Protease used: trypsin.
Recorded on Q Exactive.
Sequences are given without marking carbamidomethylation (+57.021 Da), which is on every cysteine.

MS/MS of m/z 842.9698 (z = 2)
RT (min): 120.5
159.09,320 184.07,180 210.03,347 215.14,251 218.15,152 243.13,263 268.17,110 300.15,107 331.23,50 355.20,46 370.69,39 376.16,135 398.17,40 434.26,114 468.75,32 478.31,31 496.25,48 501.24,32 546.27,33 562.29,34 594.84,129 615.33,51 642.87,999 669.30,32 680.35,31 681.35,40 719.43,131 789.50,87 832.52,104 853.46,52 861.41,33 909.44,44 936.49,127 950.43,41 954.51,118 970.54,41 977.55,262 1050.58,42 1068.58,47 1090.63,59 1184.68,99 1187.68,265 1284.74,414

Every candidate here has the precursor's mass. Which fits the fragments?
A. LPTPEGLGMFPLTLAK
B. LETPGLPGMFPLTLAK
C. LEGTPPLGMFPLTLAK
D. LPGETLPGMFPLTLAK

Answer: C
Matches among the b and y ions: 5 for A, 6 for B, 9 for C and 6 for D.

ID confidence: 99%
Annotation: a2 at 215.14, y2 at 218.15, b2 at 243.13, internal-PLG at 268.17, b3 at 300.15, y3 at 331.23, internal-PPLGM at 496.25, internal-PLGMF at 546.27, y12(2+) at 642.87, y9 at 977.55, y10 at 1090.63, y11 at 1187.68, y12 at 1284.74